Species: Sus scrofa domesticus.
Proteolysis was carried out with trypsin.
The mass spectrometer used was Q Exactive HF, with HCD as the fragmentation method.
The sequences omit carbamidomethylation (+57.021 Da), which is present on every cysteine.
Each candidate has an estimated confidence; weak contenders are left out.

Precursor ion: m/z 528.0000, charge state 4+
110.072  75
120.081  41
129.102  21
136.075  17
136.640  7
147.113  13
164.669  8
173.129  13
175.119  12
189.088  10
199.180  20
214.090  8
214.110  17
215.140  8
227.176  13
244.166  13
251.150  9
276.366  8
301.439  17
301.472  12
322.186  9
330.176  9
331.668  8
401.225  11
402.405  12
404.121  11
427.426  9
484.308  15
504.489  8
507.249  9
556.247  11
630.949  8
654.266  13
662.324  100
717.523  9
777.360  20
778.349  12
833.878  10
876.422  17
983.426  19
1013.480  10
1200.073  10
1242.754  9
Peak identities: 175.12 y1 +R; 322.19 y2 +F; 662.32 y5 +PEN; 331.67 y5++; 777.36 y6 +D; 876.42 y7 +V; 1013.48 y8 +H; 507.25 y8++; 833.88 y13++; 556.25 y13+++; 983.43 b8; 173.13 a2; 251.15 internal-LH; 404.12 internal-CDQ; 110.07 imm(H); 120.08 imm(F)
Peptide: LSELHCDQLHVDPENFR
Assignment confidence: confident, 99%
Lower-ranked matches: none
PTMs: only the fixed ones
Formula: C90H137N27O30S
Mass error: -1.7 ppm
Neutral mass: 2107.971 Da